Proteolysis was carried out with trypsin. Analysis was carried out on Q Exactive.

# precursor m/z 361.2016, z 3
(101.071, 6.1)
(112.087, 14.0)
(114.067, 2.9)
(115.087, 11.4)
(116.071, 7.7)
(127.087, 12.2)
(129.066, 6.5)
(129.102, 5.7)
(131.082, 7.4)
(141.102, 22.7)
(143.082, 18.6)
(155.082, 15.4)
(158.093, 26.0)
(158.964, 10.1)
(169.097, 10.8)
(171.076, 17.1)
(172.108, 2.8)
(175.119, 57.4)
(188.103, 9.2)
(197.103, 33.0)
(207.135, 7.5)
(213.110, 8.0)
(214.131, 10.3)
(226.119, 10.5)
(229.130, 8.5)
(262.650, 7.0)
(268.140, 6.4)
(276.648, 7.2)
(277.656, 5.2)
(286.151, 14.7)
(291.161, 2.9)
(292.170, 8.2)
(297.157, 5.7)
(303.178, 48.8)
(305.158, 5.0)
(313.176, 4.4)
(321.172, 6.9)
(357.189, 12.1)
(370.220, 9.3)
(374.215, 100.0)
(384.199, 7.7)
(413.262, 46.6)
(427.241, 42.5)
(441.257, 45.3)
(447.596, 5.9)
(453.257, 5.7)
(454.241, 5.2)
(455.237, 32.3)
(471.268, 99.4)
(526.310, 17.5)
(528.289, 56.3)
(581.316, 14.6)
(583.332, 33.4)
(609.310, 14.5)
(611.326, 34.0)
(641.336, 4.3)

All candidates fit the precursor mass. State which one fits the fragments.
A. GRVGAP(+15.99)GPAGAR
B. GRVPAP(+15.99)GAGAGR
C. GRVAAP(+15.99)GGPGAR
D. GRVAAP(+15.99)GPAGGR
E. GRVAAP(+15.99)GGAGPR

Answer A: GRVGAP(+15.99)GPAGAR. The counts of b and y ions that match are 13 for A, 4 for B, 6 for C, 5 for D and 5 for E.

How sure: 90%
Annotated peaks: 101.071 [GA-CO internal], 112.087 [imm. R-NH3], 127.087 [GP-CO internal], 129.066 [GA internal], 141.102 [PA-CO internal], 143.082 [P(+15.99)G-CO internal], 155.082 [GP internal], 158.093 [y_1-NH3], 169.097 [PA internal], 171.076 [P(+15.99)G internal], 175.119 [y_1], 197.103 [b_2-NH3], 214.131 [b_2], 226.119 [GPA internal], 229.130 [y_2-NH3], 277.656 [b_6++], 286.151 [y_3-NH3], 297.157 [PAGA internal], 303.178 [y_3], 321.172 [y_7++], 357.189 [y_4-NH3], 370.220 [b_4], 374.215 [y_4], 413.262 [a_5], 441.257 [b_5], 454.241 [b_11++], 471.268 [y_5], 528.289 [y_6], 583.332 [a_7], 611.326 [b_7], 641.336 [y_7]